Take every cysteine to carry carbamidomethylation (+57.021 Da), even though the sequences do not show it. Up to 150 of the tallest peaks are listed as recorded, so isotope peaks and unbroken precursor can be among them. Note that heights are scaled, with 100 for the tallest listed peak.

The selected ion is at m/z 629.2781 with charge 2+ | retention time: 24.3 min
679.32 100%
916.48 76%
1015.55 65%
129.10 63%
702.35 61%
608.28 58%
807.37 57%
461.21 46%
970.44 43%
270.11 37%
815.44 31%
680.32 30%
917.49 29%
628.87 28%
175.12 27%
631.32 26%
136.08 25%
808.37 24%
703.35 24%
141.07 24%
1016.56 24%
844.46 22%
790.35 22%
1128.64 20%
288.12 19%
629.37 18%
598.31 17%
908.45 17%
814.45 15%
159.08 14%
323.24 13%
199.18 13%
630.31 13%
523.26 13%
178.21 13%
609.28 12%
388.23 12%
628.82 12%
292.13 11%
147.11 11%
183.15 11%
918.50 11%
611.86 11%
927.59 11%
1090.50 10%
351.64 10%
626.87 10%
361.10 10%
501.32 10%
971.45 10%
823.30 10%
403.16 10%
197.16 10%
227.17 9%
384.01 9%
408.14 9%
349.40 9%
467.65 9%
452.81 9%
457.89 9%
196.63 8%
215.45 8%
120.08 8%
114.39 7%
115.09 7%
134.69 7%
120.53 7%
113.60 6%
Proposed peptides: {"GTEYQAFGNDR": "secure, 99%"}
PTMs: none | Chemical formula: C53H76N16O20 | Calculated monoisotopic mass: 1256.5422 Da | Matched intensity: 39% | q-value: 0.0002 | Measured neutral mass: 1256.542 Da
Annotation: 175.12 y1; 461.21 y4; 608.28 y5; 679.32 y6; 807.37 y7; 970.44 y8; 159.08 b2; 288.12 b3; 790.35 y7-17; 141.07 b2-18; 270.11 b3-18; 120.08 Imm-F; 136.08 Imm-Y; 609.28 y5 13C; 680.32 y6 13C; 808.37 y7 13C; 971.45 y8 13C

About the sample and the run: The material is from Flavobacterium johnsoniae UW101. The sample: strain: UW101; extract: SDS-PAGE gel bands, trypsin digest. Digestion: trypsin. Spectrometer: Orbitrap Fusion Lumos.